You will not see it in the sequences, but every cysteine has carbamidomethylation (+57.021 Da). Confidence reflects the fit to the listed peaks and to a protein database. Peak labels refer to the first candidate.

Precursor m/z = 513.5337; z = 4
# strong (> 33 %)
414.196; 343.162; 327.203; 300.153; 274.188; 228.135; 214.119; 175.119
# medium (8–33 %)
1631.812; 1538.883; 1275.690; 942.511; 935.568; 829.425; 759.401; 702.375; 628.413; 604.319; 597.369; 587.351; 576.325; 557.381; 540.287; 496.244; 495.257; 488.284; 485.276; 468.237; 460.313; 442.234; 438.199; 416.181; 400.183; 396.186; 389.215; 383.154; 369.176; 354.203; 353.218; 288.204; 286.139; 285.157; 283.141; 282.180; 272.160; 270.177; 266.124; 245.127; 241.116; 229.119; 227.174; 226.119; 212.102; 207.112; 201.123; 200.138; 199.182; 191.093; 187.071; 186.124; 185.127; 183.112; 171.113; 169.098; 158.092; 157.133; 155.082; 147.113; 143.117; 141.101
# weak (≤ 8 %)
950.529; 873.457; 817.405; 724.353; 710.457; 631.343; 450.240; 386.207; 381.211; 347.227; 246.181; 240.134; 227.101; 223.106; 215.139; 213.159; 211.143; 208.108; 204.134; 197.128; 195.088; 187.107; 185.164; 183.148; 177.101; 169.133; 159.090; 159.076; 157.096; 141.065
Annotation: 175.12 (y1 +R) | 274.19 (y2 +V) | 389.22 (y3 +D) | 488.28 (y4 +V) | 587.35 (y5 +V) | 702.38 (y6 +D) | 759.40 (y7 +G) | 227.17 (b2 +II) | 354.20 (b6²⁺) | 950.53 (b9 +VSG) | 158.09 (y1-NH3) | 199.18 (a2)
Top hit: IILTHEVSGLGTAGDVVDVR
Estimated confidence: 0.90
Elemental formula: C89H151N25O30
Monoisotopic mass: 2050.1059 Da
Intensity explained: 13%
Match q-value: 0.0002
Protein: Large ribosomal subunit protein bL9 (rplI, A0ABY3Z316)
Protein's organism: Streptomyces rimosus
Order not fixed by the main ion series: L3-E6, V7-G9, L10-A13

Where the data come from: Sampled organism(s): Streptomyces rimosus subsp. rimosus. Recorded for this sample: material: cells. Enzyme: trypsin. Data acquired on Q Exactive HF. Multiply charged fragments may be listed at their singly charged m/z, since the data were charge-deconvoluted.